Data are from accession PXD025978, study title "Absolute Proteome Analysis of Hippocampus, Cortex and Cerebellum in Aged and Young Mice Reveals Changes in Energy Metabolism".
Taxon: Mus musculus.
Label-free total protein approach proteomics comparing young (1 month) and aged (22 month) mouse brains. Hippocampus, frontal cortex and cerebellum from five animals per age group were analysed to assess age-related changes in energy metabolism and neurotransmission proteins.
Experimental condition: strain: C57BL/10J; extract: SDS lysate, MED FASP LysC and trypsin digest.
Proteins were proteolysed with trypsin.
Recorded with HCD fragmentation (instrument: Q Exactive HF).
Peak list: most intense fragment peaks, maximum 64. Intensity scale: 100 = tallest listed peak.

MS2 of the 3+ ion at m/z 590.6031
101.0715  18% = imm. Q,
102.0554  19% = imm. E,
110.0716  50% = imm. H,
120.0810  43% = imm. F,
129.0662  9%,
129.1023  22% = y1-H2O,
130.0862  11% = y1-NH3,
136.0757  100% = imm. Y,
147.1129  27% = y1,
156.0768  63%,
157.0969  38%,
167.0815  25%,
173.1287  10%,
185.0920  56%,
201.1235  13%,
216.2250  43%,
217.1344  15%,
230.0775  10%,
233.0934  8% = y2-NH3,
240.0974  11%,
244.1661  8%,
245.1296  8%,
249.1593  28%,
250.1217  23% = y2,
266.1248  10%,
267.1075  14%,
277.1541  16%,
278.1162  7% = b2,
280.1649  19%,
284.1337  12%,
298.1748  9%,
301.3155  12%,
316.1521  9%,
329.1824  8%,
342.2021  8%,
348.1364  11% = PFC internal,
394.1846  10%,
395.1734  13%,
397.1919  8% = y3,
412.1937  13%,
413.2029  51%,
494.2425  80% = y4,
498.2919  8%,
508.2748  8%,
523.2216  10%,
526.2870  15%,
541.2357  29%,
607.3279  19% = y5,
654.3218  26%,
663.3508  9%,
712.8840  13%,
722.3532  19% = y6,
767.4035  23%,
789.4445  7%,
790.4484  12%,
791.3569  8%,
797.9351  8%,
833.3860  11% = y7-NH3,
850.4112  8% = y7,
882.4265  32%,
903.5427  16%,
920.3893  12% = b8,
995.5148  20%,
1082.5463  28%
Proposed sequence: YNFHGTAEQDLPFCK
Reliability: very high, 99%
PTMs: none | Elemental formula: C80H112N20O24S | Calculated mass: 1768.7879 Da | Protein match: Tyrosine-protein kinase CSK (Csk, P41241) | Residues: 18-32 | Taxon: Mus musculus | Neutral mass: 1768.787 Da